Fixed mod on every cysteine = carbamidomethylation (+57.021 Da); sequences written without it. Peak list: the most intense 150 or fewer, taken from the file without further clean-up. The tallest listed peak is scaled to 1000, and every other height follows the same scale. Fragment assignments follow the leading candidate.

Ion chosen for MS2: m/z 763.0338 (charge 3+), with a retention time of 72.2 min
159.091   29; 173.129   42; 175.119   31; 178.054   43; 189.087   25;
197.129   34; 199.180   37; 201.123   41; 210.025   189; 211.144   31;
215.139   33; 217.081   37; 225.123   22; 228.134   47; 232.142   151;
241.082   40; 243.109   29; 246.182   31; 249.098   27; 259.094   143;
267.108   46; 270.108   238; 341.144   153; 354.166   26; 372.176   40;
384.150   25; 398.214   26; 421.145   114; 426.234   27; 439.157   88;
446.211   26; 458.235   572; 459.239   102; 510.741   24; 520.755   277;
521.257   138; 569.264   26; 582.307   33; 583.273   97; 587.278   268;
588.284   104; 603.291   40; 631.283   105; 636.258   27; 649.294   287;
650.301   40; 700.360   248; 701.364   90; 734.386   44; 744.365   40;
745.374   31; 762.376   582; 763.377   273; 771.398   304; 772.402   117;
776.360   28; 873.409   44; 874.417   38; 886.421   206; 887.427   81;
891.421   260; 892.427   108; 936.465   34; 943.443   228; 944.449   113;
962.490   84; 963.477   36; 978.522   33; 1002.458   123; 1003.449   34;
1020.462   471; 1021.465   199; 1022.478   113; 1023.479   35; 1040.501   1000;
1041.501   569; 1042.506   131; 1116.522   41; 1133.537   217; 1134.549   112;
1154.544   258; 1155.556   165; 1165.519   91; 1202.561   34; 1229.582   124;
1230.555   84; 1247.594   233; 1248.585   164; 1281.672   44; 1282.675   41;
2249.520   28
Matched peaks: 175.12 y1 +R, 232.14 y2 +G, 458.24 y4 +PE, 587.28 y5 +E, 700.36 y6 +L, 771.40 y7 +A, 886.42 y8 +D, 943.44 y9 +G, 1040.50 y10 +P, 520.76 y10^2, 1154.54 y11 +N, 267.11 b2 +EH, 439.16 b4 +GD, 649.29 b6 +PL, 891.42 b8 +IE, 446.21 b8^2, 1020.46 b9 +E, 1133.54 b10 +L, 1247.59 b11 +N, 569.26 y5-H2O, 249.10 b2-H2O, 421.15 b4-H2O, 631.28 b6-H2O, 744.37 b7-H2O, 873.41 b8-H2O, 1002.46 b9-H2O, 1229.58 b11-H2O, 1230.56 b11-NH3, 211.14 internal-PL, 228.13 internal-LN, 241.08 internal-EE-H2O, 259.09 internal-EE, 270.11 internal-GDP, 341.14 internal-PGDA, 354.17 internal-IEE-H2O, 372.18 internal-IEE, 384.15 internal-NPGD, 583.27 internal-PGDALE, 459.24 y4 isotope, 521.26 y10^2 isotope, 588.28 y5 isotope, 650.30 b6 isotope, 701.36 y6 isotope, 745.37 b7-H2O isotope, 772.40 y7 isotope, 874.42 b8-H2O isotope, 887.43 y8 isotope, 892.43 b8 isotope, 944.45 y9 isotope, 1021.47 b9 isotope, 1041.50 y10 isotope, 1042.51 y10 2nd isotope, 1134.55 b10 isotope, 1155.56 y11 isotope
Putative peptide: EHGDPLIEELNPGDALEPEGR 99%
Modified residues: none; Formula: C97H151N27O37; Monoisotopic mass: 2286.0764 Da; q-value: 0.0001; Taxon: Homo sapiens; Neutral mass: 2286.080 Da

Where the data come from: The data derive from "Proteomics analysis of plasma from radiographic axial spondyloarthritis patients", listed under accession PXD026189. Organism(s): Homo sapiens. Experimental condition: material: depleted plasma; time: baseline; treatment: none (pre-treatment); clinical group: axial spondyloarthritis, responder. The protease here was trypsin. Which instrument? Q Exactive HF.